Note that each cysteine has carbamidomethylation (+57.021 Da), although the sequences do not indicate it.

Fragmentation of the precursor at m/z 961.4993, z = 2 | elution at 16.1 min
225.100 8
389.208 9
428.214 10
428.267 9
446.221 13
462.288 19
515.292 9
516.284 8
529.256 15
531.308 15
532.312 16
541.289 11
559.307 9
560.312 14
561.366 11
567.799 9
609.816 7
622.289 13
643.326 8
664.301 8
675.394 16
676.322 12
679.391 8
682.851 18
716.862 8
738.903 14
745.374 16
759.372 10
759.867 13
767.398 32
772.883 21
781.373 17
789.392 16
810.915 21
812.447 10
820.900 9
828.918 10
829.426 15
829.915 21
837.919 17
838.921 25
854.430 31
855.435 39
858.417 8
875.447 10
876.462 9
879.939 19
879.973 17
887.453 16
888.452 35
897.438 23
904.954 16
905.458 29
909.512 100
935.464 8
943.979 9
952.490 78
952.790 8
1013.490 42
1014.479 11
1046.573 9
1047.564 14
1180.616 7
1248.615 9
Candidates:
- ITSSGITESHPHNVTITK (prob. 0.99)
Mods: none | Elemental formula: C82H136N24O29 | Explained intensity: 60% | Bond coverage: 16 of 17 | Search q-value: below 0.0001 | Source protein: Inosine-5'-monophosphate dehydrogenase (guaB, A0A444VY22) | Residues: 466-483 | Residues whose order the peaks leave open: T7-E8
Peaks accounted for:
389.21,b4
428.21,b5-H2O
446.22,b5
462.29,y4
531.31,a6
541.29,b6-H2O
559.31,b6
561.37,y5
675.39,y6
738.90,y13(2+)
767.40,y14(2+)
772.88,b15-NH3(2+)
781.37,b15(2+)
789.39,b8
810.92,y15(2+)
812.45,y7
828.92,b16-H2O(2+)
829.43,b16-NH3(2+)
837.92,b16(2+)
854.43,y16(2+)
858.42,b9-H2O
879.94,b17-NH3(2+)
888.45,b17(2+)
904.95,y17(2+)
905.46,y17(2+) isotope
909.51,y8
952.49,precursor-H2O(2+)
1013.49,b10
1046.57,y9

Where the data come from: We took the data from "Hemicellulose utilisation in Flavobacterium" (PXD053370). Species sampled: Flavobacterium sp. F52. Sample details: material: whole cells; medium: minimal A medium with glucose. The protease used was trypsin. Instrument for these spectra: Orbitrap Fusion.